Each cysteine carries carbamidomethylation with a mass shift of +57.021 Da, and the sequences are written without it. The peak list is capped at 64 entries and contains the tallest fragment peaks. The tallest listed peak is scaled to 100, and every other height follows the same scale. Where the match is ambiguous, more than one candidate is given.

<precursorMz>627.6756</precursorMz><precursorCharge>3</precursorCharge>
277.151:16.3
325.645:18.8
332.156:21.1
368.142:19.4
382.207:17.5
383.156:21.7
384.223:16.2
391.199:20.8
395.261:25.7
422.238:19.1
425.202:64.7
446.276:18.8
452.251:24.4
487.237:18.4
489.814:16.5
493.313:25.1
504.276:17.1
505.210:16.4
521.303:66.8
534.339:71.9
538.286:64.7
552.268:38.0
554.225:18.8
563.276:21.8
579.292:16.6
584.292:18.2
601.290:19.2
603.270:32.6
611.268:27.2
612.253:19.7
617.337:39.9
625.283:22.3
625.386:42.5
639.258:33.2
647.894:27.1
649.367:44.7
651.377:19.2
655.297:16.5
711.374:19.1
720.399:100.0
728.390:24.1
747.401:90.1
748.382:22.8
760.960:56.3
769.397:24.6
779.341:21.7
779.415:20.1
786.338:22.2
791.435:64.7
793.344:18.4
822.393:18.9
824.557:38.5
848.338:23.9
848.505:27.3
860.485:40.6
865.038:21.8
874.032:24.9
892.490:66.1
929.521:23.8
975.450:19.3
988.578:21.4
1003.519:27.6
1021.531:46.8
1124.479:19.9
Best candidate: PLPNVPELETAADLFVR
Probability correct: 0.99
Modified residues: none; Formula: C86H137N21O26; Theoretical neutral mass: 1880.0044 Da; Share of listed intensity explained: 35%; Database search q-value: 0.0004; Measured neutral mass: 1880.005 Da; Residues whose order the peaks leave open: P1-N4, P6-E7, L14-R17
Interpreted peaks:
277.151:16.3 ?
325.645:18.8 ?
332.156:21.1 ?
368.142:19.4 ?
382.207:17.5 ?
383.156:21.7 ?
384.223:16.2 ?
391.199:20.8 ?
395.261:25.7 ?
422.238:19.1 b4
425.202:64.7 ?
446.276:18.8 ?
452.251:24.4 ?
487.237:18.4 ?
489.814:16.5 ?
493.313:25.1 a5
504.276:17.1 b5-NH3
505.210:16.4 ?
521.303:66.8 b5
534.339:71.9 y4
538.286:64.7 ?
552.268:38.0 ?
554.225:18.8 ?
563.276:21.8 ?
579.292:16.6 ?
584.292:18.2 ?
601.290:19.2 ?
603.270:32.6 ?
611.268:27.2 ?
612.253:19.7 ?
617.337:39.9 ?
625.283:22.3 ?
625.386:42.5 ?
639.258:33.2 ?
647.894:27.1 ?
649.367:44.7 y5
651.377:19.2 ?
655.297:16.5 ?
711.374:19.1 ?
720.399:100.0 y6
728.390:24.1 ?
747.401:90.1 b7
748.382:22.8 ?
760.960:56.3 ?
769.397:24.6 ?
779.341:21.7 ?
779.415:20.1 ?
786.338:22.2 ?
791.435:64.7 y7
793.344:18.4 ?
822.393:18.9 ?
824.557:38.5 ?
848.338:23.9 ?
848.505:27.3 ?
860.485:40.6 b8
865.038:21.8 ?
874.032:24.9 ?
892.490:66.1 y8
929.521:23.8 ?
975.450:19.3 ?
988.578:21.4 ?
1003.519:27.6 y9-H2O
1021.531:46.8 y9
1124.479:19.9 ?

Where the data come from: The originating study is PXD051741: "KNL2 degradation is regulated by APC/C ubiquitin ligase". The sample was taken from Arabidopsis thaliana. The sample: extract: IgG bead affinity purification, in-gel tryptic digest. Peptides were generated by digestion with trypsin. Instrument for these spectra: maXis.